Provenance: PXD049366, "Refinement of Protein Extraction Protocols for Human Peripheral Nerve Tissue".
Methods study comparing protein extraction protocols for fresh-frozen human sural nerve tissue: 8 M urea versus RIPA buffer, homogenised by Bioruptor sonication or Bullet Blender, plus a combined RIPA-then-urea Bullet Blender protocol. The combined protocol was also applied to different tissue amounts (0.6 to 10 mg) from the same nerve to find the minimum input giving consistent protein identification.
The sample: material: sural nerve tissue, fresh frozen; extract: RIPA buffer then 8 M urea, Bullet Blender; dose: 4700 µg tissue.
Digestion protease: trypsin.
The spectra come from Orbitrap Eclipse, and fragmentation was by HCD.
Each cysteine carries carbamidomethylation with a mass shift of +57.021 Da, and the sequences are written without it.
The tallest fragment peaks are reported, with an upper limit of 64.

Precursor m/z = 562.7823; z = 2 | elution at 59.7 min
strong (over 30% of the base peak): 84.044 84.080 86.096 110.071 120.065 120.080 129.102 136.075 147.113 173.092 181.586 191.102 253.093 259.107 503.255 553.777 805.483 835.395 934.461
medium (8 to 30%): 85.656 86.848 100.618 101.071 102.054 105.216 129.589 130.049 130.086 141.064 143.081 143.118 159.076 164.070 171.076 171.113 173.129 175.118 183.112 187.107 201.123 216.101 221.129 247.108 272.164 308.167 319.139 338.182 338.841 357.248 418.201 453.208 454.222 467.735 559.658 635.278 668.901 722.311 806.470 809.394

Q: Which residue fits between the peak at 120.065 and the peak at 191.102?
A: gap=71.037; residue=alanine (A); residue mass=71.037

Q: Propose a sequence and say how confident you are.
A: SLHDPDGLVAT (very strong)

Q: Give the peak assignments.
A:
120.065 y1
191.102 y2
201.123 b2
338.182 b3
453.208 b4
722.311 b7
835.395 b8
418.201 b8^2+
934.461 b9
467.735 b9^2+
503.255 b10^2+
102.054 y1-H2O
173.092 y2-H2O
272.164 y3-H2O
183.112 b2-H2O
173.129 a2
553.777 p-H2O^2+
143.118 int GL-CO
171.113 int GL
253.093 int HD
86.096 imm(L/I)
110.071 imm(H)

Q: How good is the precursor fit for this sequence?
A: Error -0.8 ppm vs. calculated m/z 562.7828.

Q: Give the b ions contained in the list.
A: b2, b3, b4, b7, b8, b9 and b10.